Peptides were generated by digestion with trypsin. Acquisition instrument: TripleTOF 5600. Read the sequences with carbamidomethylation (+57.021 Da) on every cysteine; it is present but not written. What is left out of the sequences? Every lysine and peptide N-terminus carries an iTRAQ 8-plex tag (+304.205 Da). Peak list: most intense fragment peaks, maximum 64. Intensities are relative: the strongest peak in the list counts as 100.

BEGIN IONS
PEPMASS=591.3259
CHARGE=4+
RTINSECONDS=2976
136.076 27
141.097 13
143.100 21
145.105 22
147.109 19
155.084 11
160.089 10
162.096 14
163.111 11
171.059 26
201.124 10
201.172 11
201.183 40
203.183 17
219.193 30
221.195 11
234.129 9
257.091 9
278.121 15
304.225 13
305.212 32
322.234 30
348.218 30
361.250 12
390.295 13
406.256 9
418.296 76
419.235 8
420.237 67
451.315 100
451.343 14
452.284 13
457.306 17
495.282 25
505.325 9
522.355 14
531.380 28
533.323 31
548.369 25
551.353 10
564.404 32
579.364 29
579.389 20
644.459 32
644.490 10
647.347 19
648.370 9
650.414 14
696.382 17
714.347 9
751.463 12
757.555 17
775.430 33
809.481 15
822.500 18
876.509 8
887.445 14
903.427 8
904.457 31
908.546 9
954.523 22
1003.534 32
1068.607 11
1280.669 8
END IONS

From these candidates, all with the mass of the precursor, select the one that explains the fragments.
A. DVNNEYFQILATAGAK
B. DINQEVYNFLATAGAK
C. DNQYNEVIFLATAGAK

B, i.e. DINQEVYNFLATAGAK. Matched ions (b and y): 6 for A, 10 for B and 6 for C.

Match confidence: 99%
Explained peaks: 136.076 imm. Y; 305.212 whole tag; 420.237 b1; 451.315 y1; 505.325 a2; 522.355 y2; 533.323 b2; 650.414 y4; 751.463 y5; 775.430 b4; 822.500 y6; 887.445 b5-NH3; 904.457 b5; 1003.534 b6